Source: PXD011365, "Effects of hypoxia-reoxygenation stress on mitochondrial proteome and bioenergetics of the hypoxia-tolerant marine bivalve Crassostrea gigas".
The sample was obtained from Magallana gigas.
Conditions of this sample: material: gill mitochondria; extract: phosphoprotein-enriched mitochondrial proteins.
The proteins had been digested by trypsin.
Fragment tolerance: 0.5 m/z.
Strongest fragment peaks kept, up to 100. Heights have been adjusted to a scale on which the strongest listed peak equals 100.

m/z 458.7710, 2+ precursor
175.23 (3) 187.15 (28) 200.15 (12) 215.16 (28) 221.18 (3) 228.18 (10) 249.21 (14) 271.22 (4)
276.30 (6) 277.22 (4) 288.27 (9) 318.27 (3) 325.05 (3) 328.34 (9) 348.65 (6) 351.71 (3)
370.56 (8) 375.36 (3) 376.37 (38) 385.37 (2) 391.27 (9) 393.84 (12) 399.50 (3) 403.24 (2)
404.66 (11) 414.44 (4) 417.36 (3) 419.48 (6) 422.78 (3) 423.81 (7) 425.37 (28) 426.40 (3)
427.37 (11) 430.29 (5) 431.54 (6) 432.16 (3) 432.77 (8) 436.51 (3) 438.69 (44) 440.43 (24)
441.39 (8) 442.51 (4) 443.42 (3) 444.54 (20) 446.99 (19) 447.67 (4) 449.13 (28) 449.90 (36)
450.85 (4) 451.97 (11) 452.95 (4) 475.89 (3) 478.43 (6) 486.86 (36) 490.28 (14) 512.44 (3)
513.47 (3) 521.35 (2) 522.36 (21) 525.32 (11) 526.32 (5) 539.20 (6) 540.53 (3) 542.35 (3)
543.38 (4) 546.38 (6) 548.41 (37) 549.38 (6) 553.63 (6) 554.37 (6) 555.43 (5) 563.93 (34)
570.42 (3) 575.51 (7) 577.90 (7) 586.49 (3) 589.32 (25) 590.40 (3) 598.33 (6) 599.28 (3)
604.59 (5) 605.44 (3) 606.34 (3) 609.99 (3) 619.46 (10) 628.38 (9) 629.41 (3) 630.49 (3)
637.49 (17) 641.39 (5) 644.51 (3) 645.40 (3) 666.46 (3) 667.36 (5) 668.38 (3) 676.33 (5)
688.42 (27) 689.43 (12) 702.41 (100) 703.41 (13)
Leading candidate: TLLVVDEK, good
Calculated monoisotopic mass: 915.5277 Da | Share of listed intensity explained: 27% | Bond coverage: 5 of 7
Assignments:
| m/z | ion |
|---|---|
| 187.15 | a2 |
| 215.16 | b2 |
| 276.30 | y2 |
| 328.34 | b3 |
| 391.27 | y3 |
| 427.37 | b4 |
| 449.90 | precursor-H2O²⁺ |
| 490.28 | y4 |
| 589.32 | y5 |
| 590.40 | y5 isotope |
| 641.39 | b6 |
| 702.41 | y6 |
| 703.41 | y6 isotope |